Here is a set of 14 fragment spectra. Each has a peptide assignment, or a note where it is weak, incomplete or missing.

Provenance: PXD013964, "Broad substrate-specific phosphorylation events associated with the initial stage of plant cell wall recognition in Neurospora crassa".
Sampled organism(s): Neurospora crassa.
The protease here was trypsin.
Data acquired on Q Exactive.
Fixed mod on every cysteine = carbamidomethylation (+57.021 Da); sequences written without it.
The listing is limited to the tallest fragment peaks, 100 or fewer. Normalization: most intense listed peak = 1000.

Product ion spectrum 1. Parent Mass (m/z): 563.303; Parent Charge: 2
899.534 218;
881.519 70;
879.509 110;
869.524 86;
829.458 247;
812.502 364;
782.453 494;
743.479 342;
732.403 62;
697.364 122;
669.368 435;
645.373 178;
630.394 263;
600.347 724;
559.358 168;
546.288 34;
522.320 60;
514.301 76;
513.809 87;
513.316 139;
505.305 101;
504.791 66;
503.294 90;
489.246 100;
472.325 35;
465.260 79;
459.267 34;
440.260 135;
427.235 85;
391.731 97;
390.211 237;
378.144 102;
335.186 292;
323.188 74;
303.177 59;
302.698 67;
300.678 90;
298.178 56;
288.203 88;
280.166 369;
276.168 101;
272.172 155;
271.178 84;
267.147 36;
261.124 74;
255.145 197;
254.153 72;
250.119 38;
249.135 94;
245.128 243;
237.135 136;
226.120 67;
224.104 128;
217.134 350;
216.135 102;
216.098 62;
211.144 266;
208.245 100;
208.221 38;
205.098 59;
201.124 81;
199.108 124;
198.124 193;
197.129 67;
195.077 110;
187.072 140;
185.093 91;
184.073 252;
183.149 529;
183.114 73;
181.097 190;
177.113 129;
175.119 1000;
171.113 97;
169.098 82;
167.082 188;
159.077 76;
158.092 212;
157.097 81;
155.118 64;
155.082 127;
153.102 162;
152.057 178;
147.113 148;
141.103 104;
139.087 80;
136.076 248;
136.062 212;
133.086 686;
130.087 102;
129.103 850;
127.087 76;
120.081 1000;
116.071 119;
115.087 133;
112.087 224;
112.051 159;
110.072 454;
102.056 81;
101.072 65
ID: KSS[Phospho]LASLALR
Probability correct: 99%
Modifications: phosphorylation on S3
Measured neutral mass: 1124.591 Da
Annotation:
175.119 → y1
812.502 → y8-H3PO4
743.479 → y7
630.394 → y6
112.087 → imm(R-NH3)
899.534 → y9-H3PO4
158.092 → y1-NH3
198.124 → b2-H2O
559.358 → y5
199.108 → b2-NH3
216.135 → b2
288.203 → y2
271.178 → y2-NH3
472.325 → y4

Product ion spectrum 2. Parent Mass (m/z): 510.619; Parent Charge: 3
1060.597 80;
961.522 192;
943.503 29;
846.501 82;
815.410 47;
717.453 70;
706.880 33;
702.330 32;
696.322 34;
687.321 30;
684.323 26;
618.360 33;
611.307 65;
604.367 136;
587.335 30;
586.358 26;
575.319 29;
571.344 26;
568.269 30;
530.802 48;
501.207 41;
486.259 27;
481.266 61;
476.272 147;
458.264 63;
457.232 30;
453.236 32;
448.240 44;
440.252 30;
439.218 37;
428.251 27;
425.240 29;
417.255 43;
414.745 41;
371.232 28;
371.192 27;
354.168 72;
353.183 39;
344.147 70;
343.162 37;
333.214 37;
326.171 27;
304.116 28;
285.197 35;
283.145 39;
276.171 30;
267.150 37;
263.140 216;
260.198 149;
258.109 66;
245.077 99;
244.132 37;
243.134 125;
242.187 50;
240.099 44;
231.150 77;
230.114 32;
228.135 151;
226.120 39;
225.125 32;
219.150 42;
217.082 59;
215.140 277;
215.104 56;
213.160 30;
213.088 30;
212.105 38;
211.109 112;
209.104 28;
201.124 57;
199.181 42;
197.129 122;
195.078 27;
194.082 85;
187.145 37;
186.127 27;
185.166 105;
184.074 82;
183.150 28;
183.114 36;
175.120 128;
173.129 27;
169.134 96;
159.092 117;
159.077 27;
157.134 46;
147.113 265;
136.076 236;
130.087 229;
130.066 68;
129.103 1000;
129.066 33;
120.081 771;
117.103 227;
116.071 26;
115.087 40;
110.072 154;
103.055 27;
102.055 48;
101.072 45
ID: VQELVDEIKSELK
Probability correct: 99%
Modifications: none
Measured neutral mass: 1528.835 Da
Annotation:
129.103 → y1-H2O
147.113 → y1
130.087 → y1-NH3
961.522 → y8
228.135 → b2
260.198 → y2
476.272 → y4
604.367 → y5
211.109 → b2-NH3
846.501 → y7
1060.597 → y9
717.453 → y6
344.147 → VDE internal
458.264 → y4-H2O
481.266 → y8++
242.187 → y2-H2O
102.055 → imm(E)
530.802 → y9++
101.072 → imm(Q)
414.745 → y7-H2O++
353.183 → QEL-H2O internal
706.880 → y12-H2O++
453.236 → b4-NH3
457.232 → ELVD internal
587.335 → y10++
943.503 → y8-H2O
371.232 → y3-H2O
371.192 → QEL internal
486.259 → DEIK internal
586.358 → y5-H2O

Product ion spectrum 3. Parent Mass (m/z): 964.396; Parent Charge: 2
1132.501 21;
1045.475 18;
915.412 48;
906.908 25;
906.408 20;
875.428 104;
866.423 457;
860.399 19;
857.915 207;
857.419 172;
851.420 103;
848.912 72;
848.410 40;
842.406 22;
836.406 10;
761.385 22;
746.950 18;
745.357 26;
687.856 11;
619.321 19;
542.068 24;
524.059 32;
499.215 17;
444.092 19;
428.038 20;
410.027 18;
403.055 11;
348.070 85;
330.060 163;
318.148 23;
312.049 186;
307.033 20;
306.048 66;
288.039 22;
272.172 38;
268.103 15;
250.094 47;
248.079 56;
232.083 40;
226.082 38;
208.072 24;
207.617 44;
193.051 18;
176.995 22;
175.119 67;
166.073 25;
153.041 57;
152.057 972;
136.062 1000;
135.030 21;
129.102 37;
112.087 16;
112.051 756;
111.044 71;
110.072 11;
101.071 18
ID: NS[Phospho]SSLSRTS[Phospho]SAAGTQASR
Probability correct: 20%
Competing matches: NSS[Phospho]SLSRTS[Phospho]SAAGTQASR, 10%; NSSS[Phospho]LSRTS[Phospho]SAAGTQASR, 10%; NS[Phospho]SSLS[Phospho]RTSSAAGTQASR, 10%; something else, 50%
These differ only in where the modification sits.
Measured neutral mass: 1926.777 Da
Annotation, assuming the first:
175.119 → y1
915.412 → prec-H3PO4++
848.410 → y9
761.385 → y8
619.321 → y6
101.071 → imm(Q)
499.215 → y10-H2O++
112.087 → imm(R-NH3)
687.856 → y14-H3PO4++

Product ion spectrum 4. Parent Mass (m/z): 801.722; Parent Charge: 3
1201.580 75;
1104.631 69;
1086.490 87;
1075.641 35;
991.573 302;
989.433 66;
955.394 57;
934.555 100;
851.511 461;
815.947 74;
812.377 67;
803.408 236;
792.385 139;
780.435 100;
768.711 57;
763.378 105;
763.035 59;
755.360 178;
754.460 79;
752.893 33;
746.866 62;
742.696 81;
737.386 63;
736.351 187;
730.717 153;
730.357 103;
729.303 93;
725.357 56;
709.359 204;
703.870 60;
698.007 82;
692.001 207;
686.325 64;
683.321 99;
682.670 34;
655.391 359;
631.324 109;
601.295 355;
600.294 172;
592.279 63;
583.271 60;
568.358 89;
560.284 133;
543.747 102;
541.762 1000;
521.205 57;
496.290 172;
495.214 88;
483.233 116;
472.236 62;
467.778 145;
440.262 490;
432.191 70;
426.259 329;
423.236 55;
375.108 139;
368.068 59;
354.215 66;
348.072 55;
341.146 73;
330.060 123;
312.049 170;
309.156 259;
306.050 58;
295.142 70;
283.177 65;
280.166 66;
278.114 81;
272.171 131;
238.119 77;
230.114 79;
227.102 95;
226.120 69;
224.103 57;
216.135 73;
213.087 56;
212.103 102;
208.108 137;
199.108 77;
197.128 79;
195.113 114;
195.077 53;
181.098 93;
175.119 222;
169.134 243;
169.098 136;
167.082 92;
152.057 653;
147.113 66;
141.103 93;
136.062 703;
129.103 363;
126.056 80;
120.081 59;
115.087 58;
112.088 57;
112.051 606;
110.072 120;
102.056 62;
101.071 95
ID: QPS[Phospho]PGKAPETQLGT[Phospho]PVSKPAPR
Probability correct: 99%
Modifications: phosphorylation on S3 and phosphorylation on T14
Measured neutral mass: 2402.144 Da
Annotation:
440.262 → y4
851.511 → y8
655.391 → y6
426.259 → y8++
991.573 → y10-H3PO4
175.119 → y1
496.290 → y10-H3PO4++
467.778 → y9-H3PO4++
375.108 → b3-H2O
208.108 → b2-H2O
272.171 → y2
780.435 → y15-H3PO4++
934.555 → y9-H3PO4
101.071 → a1
729.303 → b7-NH3
568.358 → y5
754.460 → y7
815.947 → y16-H3PO4++
295.142 → b3-H3PO4
226.120 → b2
354.215 → PGKA internal
283.177 → PGK internal
686.325 → b13++
102.056 → imm(E)
955.394 → b9-NH3
112.088 → imm(R-NH3)
423.236 → y4-NH3

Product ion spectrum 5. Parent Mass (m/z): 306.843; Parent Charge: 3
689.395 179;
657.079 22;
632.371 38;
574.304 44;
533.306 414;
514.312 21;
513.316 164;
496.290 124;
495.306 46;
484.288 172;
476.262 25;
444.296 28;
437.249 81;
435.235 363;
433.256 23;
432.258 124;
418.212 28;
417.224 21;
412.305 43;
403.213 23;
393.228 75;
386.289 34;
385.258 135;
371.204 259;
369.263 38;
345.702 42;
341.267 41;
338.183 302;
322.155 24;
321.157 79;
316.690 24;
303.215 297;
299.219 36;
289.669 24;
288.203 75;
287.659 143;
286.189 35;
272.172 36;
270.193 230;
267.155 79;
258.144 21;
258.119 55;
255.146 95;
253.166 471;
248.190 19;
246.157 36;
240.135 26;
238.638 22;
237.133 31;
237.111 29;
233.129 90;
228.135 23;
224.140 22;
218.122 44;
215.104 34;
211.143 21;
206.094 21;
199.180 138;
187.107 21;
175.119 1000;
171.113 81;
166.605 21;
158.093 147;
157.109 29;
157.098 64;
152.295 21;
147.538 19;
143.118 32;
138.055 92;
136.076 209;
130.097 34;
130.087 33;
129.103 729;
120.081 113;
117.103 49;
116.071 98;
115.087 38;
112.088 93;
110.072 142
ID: LRVDPYR
Probability correct: 99%
Modifications: none
Measured neutral mass: 917.507 Da
Annotation:
175.119 → y1
253.166 → b2-NH3
435.235 → y3
338.183 → y2
371.204 → RVD internal
270.193 → b2
136.076 → imm(Y)
484.288 → b4
158.093 → y1-NH3
112.088 → imm(R-NH3)
321.157 → y2-NH3
218.122 → y3++
341.267 → a3
369.263 → b3
157.109 → y1-H2O
418.212 → y3-NH3
417.224 → y3-H2O

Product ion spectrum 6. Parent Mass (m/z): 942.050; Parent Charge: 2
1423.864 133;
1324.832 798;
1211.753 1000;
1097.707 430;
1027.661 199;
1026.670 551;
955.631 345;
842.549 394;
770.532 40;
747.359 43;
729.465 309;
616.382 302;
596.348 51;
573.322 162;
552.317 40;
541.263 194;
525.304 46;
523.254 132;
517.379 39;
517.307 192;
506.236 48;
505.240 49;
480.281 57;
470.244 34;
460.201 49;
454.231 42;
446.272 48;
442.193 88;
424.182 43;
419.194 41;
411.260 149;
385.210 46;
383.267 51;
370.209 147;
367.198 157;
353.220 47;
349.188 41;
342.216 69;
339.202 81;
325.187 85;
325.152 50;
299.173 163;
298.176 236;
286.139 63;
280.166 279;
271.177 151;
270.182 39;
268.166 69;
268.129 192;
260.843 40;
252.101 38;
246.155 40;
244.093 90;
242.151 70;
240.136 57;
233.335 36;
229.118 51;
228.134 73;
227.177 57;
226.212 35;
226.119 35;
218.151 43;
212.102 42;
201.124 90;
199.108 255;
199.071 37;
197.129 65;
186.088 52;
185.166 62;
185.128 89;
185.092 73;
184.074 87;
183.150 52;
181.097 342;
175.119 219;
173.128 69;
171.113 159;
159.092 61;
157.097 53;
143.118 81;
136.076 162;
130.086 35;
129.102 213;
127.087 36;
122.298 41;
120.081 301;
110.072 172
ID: SSSPTVINAALLLVASLAR
Probability correct: 99%
Modifications: none
Measured neutral mass: 1882.085 Da
Annotation:
1211.753 → y12
1324.832 → y13
1026.670 → y10
1097.707 → y11
842.549 → y8
955.631 → y9
181.097 → PT-H2O internal
729.465 → y7
616.382 → y6
280.166 → PTV-H2O internal
199.108 → PT internal
298.176 → PTV internal
175.119 → y1
541.263 → b6-H2O
268.129 → SPT-H2O internal
517.307 → y5
299.173 → INA internal
171.113 → VA internal
411.260 → PTVI internal
370.209 → INAA internal
244.093 → b3-H2O
201.124 → TV internal
185.128 → AL internal
442.193 → b5-H2O
143.118 → VA-CO internal
228.134 → IN internal
185.092 → SP internal
173.128 → TV-CO internal
342.216 → y3-NH3
286.139 → SPT internal
227.177 → LL internal
157.097 → SP-CO internal
186.088 → NA internal
460.201 → b5
446.272 → y4
525.304 → PTVIN internal
385.210 → SPTV internal
246.155 → y2

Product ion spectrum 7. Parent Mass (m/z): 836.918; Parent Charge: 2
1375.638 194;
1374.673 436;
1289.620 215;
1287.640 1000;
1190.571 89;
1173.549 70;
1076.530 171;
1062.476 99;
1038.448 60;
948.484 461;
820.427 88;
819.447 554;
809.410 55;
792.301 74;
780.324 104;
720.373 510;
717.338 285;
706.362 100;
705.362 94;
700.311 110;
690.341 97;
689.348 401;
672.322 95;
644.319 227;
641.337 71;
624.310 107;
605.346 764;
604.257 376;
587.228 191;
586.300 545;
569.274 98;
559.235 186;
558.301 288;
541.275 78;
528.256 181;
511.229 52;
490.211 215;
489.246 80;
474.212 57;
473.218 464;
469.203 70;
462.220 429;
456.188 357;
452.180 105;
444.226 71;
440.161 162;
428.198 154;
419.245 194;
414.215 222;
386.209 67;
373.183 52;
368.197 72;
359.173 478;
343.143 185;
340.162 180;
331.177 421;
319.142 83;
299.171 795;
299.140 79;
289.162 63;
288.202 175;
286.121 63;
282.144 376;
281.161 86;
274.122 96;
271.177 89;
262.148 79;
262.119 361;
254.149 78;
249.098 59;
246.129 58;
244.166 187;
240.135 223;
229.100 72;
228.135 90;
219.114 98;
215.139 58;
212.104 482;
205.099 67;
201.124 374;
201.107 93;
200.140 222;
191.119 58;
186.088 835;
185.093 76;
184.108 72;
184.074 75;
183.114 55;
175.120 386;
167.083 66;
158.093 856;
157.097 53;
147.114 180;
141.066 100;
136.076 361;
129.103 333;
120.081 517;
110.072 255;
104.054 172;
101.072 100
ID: NALSPNQEVDSVMLR
Probability correct: 99%
Modifications: none
Measured neutral mass: 1671.821 Da
Annotation:
1287.640 → y11
158.093 → a2
186.088 → b2
299.171 → b3
605.346 → y5
819.447 → y7
720.373 → y6
948.484 → y8
1374.673 → y12
175.120 → y1
282.144 → b3-NH3
644.319 → y11++
419.245 → y3
340.162 → PNQ internal
288.202 → y2
104.054 → imm(M)
1076.530 → y9
101.072 → imm(Q)
1190.571 → y10
271.177 → a3
281.161 → b3-H2O
368.197 → b4-H2O
469.203 → PNQE internal
1173.549 → y10-NH3
386.209 → b4

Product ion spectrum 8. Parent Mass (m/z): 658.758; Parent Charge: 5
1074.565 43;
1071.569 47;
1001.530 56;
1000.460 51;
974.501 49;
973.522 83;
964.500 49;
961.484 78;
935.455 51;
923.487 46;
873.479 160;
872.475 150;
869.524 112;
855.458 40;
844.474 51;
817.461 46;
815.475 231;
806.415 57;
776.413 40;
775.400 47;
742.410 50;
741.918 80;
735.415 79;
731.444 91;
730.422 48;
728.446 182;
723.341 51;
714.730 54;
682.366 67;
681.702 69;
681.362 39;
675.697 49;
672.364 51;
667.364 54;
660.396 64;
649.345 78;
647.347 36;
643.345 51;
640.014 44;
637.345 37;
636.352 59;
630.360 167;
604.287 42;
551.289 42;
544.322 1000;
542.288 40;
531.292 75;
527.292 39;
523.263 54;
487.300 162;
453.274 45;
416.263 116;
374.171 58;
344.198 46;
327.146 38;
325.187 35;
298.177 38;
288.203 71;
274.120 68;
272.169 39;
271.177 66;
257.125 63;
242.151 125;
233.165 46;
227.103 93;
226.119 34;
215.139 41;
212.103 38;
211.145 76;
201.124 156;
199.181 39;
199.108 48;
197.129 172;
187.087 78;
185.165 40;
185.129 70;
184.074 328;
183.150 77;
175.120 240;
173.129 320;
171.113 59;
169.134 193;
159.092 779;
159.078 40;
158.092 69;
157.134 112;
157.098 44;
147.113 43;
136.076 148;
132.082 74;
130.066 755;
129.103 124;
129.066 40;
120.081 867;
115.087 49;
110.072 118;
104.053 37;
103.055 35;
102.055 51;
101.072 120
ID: TVANHIVHPNLKPEFFTPVFWSALGAQLR
Probability correct: 99%
Modifications: none
Measured neutral mass: 3288.754 Da
Annotation:
544.322 → y5
120.081 → imm(F)
159.092 → imm(W)
173.129 → a2
175.120 → y1
815.475 → y8
169.134 → PV-CO internal
728.446 → y7
197.129 → PV internal
487.300 → y4
873.479 → b8 isotope
201.124 → b2
872.475 → b8
242.151 → QL internal
101.072 → imm(Q)
110.072 → imm(H)
416.263 → y3
157.134 → AL-CO internal
227.103 → PE internal
973.522 → b17++
735.415 → b7
649.345 → b17+++
288.203 → y2
185.129 → AL internal
158.092 → y1-NH3
681.702 → b18+++
274.120 → WS internal
271.177 → y2-NH3
257.125 → GAQ internal
636.352 → b6
171.113 → VA internal
374.171 → PEF internal
1001.530 → b27+++
714.730 → b19+++
523.263 → b5
102.055 → imm(E)
964.500 → b17-H2O++
974.501 → y17-H2O++
199.108 → TP internal
1071.569 → b19++
344.198 → PVF internal
855.458 → b8-NH3
159.078 → SA internal
542.288 → b10++
129.066 → GA internal
527.292 → y5-NH3
298.177 → TPV internal
212.103 → PN internal
325.187 → PNL internal

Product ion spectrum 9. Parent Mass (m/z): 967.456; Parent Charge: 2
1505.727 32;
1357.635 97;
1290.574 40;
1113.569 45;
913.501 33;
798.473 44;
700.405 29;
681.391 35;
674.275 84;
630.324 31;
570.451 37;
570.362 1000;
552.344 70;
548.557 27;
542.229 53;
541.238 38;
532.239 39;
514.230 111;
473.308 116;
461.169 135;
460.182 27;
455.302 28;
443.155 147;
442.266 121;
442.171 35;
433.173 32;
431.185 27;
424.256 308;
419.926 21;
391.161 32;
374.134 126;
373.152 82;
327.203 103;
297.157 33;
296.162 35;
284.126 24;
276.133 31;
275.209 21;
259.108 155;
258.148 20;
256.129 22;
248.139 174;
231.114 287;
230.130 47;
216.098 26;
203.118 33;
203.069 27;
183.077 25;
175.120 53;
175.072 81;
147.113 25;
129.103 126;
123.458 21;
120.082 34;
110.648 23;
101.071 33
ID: QFDSVDEEADVEPPTKK
Probability correct: 99%
Modifications: none
Measured neutral mass: 1932.897 Da
Annotation:
570.362 → y5
424.256 → PPTK internal
248.139 → a2
259.108 → b2-NH3
461.169 → b4-NH3
129.103 → y1-H2O
374.134 → b3-NH3
473.308 → y4
327.203 → PTK internal
1357.635 → y12
674.275 → b6-H2O
373.152 → b3-H2O
552.344 → y5-H2O
1113.569 → y10
798.473 → y7
681.391 → y6-H2O
296.162 → PPT internal
120.082 → imm(F)
913.501 → y8
101.071 → a1
391.161 → b3
276.133 → b2
455.302 → y4-H2O
460.182 → b4-H2O
147.113 → y1
275.209 → y2

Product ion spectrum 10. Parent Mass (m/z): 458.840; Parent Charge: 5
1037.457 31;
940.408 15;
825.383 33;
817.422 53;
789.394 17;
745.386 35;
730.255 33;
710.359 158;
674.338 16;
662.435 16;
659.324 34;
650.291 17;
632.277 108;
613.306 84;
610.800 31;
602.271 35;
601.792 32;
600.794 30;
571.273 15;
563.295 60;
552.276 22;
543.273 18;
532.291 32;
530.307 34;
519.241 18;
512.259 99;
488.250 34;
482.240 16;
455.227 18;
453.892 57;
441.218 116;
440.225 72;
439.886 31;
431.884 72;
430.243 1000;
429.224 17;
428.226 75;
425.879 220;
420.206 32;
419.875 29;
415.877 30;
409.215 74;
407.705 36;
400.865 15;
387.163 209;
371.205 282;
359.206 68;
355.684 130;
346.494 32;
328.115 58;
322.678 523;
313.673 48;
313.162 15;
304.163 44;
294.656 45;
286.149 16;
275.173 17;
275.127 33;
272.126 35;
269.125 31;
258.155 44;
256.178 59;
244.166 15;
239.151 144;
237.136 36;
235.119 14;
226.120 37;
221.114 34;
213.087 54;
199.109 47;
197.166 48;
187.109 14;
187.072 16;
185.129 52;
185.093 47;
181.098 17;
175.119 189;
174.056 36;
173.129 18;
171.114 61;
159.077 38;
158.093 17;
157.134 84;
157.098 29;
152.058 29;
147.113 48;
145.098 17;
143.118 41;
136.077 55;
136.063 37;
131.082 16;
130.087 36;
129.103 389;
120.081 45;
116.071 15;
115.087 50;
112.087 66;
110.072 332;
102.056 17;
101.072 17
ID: KLAIVHHPDKNPDDPTAHER
Probability correct: 99%
Modifications: none
Measured neutral mass: 2289.164 Da
Annotation:
110.072 → imm(H)
175.119 → y1
710.359 → y6
355.684 → y6++
441.218 → y3
512.259 → y4
613.306 → y5
112.087 → imm(R-NH3)
304.163 → y2
221.114 → y3++
825.383 → y7
346.494 → y9+++
1037.457 → y9
519.241 → y9++
102.056 → imm(E)
158.093 → y1-NH3
286.149 → y2-H2O
662.435 → b6
940.408 → y8

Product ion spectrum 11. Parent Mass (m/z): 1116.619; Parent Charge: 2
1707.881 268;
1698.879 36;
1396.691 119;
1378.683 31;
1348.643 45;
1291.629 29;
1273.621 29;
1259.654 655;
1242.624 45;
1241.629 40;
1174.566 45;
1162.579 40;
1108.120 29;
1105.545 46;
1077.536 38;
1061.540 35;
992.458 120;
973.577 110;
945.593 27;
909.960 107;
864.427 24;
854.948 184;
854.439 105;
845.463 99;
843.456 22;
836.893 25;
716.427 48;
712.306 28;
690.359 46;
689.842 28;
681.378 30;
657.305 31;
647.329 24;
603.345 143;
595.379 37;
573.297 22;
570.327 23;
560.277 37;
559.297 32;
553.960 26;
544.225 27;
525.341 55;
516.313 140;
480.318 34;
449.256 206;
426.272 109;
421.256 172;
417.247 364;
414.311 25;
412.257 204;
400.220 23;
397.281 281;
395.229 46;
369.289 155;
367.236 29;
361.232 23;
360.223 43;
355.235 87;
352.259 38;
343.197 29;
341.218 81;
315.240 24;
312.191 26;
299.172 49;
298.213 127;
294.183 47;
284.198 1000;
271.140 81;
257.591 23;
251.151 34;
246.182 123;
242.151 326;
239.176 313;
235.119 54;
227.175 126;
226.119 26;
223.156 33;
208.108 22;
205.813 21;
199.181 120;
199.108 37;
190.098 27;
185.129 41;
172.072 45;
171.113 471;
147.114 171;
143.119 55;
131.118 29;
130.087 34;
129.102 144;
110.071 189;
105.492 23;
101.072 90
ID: VAILQPTLHPTSEELSVGNVK
Probability correct: 99%
Modifications: none
Measured neutral mass: 2231.223 Da
Annotation:
284.198 → b3
1259.654 → y12
171.113 → b2
417.247 → y4
242.151 → LQ internal
397.281 → b4
1707.881 → y16
110.071 → imm(H)
854.948 → y16++ isotope
147.114 → y1
129.102 → y1-H2O
603.345 → y6
516.313 → y5
298.213 → AIL internal
227.175 → IL internal
246.182 → y2
199.181 → IL-CO internal
1396.691 → y13
973.577 → b9
426.272 → AILQ internal
909.960 → y17-NH3++
854.439 → y16++
845.463 → y8
101.072 → imm(Q)
355.235 → ILQ internal
271.140 → VGN internal
143.119 → a2
525.341 → b5
235.119 → HP internal
716.427 → y7
294.183 → PTL-H2O internal
1242.624 → y12-NH3
172.072 → GN internal
360.223 → y3
185.129 → AI internal
1162.579 → y11
1241.629 → y12-H2O
199.108 → PT internal
1698.879 → b16-H2O
1061.540 → y10
130.087 → y1-NH3
251.151 → LH internal
223.156 → LH-CO internal
1378.683 → y13-H2O
657.305 → PTSEEL internal
1108.120 → prec-NH3++
343.197 → y3-NH3
689.842 → y13-H2O++
544.225 → PTSEE internal
226.119 → QP internal
312.191 → PTL internal
400.220 → y4-NH3
573.297 → y11-NH3++

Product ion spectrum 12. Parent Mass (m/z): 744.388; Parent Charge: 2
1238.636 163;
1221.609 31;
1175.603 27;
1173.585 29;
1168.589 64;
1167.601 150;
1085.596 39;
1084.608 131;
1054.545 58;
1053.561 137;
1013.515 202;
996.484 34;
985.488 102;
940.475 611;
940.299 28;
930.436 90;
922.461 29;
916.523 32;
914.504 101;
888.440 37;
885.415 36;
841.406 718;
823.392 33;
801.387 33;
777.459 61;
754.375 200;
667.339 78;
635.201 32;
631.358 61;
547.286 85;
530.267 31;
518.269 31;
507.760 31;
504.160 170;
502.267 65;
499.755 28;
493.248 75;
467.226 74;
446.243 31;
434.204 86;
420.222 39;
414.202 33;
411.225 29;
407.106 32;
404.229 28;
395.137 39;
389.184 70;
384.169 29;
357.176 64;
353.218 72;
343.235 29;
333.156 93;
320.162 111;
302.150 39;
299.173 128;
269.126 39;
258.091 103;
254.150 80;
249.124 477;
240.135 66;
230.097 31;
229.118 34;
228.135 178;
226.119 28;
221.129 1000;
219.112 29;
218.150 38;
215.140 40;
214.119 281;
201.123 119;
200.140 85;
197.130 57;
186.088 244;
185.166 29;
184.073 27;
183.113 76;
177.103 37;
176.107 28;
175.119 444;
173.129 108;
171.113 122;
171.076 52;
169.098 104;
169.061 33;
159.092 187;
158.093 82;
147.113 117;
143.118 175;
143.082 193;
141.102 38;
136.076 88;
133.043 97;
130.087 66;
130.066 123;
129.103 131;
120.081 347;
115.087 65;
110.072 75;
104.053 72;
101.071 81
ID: TFANLVSSSLYER picked at isotope +1
Probability correct: 90%
Modifications: none
Measured neutral mass: 1486.761 Da (M+1 peak)
Annotation:
221.129 → a2
841.406 → y7
940.475 → y8
249.124 → b2
175.119 → y1
120.081 → imm(F)
186.088 → AN internal
754.375 → y6
228.135 → NL internal
1238.636 → y11
1167.601 → y10
1053.561 → y9
299.173 → ANL internal
201.123 → SL internal
320.162 → b3
173.129 → SL-CO internal
333.156 → FAN internal
136.076 → imm(Y)
434.204 → b4
200.140 → NL-CO internal
547.286 → b5
158.093 → y1-NH3
667.339 → y5
183.113 → SL-H2O internal
467.226 → y3
302.150 → b3-H2O
823.392 → y7-H2O
446.243 → FANL internal
530.267 → b5-NH3
1221.609 → y11-NH3
922.461 → y8-H2O
219.112 → FA internal

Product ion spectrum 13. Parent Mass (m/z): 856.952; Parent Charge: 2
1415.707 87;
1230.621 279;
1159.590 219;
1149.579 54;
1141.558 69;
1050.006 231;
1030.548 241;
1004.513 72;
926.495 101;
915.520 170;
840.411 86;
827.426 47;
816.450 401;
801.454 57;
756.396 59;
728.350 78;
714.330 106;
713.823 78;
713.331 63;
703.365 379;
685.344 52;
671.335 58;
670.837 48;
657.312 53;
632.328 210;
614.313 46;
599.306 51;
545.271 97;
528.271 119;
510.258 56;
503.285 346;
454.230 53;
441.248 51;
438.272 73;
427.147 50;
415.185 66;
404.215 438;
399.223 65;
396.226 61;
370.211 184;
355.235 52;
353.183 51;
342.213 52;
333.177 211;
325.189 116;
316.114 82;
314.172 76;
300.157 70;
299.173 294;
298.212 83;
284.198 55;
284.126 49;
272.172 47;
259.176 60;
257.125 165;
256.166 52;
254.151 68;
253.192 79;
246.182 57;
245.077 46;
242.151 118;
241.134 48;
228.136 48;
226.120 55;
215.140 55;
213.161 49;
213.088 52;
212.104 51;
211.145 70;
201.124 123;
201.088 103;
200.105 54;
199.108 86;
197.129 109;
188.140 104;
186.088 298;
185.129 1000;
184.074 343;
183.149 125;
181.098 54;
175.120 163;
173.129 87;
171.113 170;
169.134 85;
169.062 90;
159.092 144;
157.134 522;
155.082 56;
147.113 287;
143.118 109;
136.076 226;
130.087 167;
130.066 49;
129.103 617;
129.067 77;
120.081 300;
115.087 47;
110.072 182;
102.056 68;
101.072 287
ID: IALGQAEDVLAEVAGEK
Probability correct: 99%
Modifications: none
Measured neutral mass: 1711.889 Da
Annotation:
185.129 → b2
129.103 → y1-H2O
157.134 → a2
404.215 → y4
816.450 → y8
703.365 → y7
503.285 → y5
186.088 → GQ internal
299.173 → LGQ internal
101.072 → imm(Q)
147.113 → y1
1230.621 → y12
1030.548 → y10
1159.590 → y11
333.177 → y3
632.328 → y6
370.211 → ALGQ internal
915.520 → y9
171.113 → LG internal
130.087 → y1-NH3
257.125 → GQA internal
242.151 → ALG internal
143.118 → LG-CO internal
201.088 → AE internal
1415.707 → y14
298.212 → b3
316.114 → AED internal
129.067 → AG internal
314.172 → LAE internal
300.157 → AEV internal
102.056 → imm(E)
415.185 → AEDV internal
399.223 → DVLA internal
671.335 → y13-NH3++
284.198 → VLA internal
200.105 → QA internal
355.235 → b4
213.161 → VL internal
228.136 → VAG internal
670.837 → y13-H2O++
245.077 → ED internal
614.313 → y6-H2O

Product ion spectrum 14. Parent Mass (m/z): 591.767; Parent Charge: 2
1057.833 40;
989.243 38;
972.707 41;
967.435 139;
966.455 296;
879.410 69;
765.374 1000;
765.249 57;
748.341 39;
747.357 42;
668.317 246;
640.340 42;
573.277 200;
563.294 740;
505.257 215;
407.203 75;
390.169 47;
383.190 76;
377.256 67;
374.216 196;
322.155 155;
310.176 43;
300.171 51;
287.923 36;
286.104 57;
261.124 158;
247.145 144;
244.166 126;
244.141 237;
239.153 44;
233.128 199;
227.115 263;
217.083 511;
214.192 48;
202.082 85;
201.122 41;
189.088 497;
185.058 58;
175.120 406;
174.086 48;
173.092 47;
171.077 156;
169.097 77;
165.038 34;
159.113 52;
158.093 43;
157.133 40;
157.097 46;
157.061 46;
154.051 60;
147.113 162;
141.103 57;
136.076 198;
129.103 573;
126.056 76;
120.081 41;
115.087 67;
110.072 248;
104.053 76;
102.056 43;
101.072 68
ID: SESNPYMAQR
Probability correct: 99%
Modifications: none
Measured neutral mass: 1181.519 Da
Annotation:
765.374 → y6
217.083 → b2
189.088 → a2
175.120 → y1
966.455 → y8
668.317 → y5
505.257 → y4
233.128 → PY-CO internal
136.076 → imm(Y)
374.216 → y3
261.124 → PY internal
202.082 → SN internal
104.053 → imm(M)
383.190 → y6++
879.410 → y7
101.072 → imm(Q)
286.104 → b3-H2O
174.086 → SN-CO internal
158.093 → y1-NH3
102.056 → imm(E)
748.341 → y6-NH3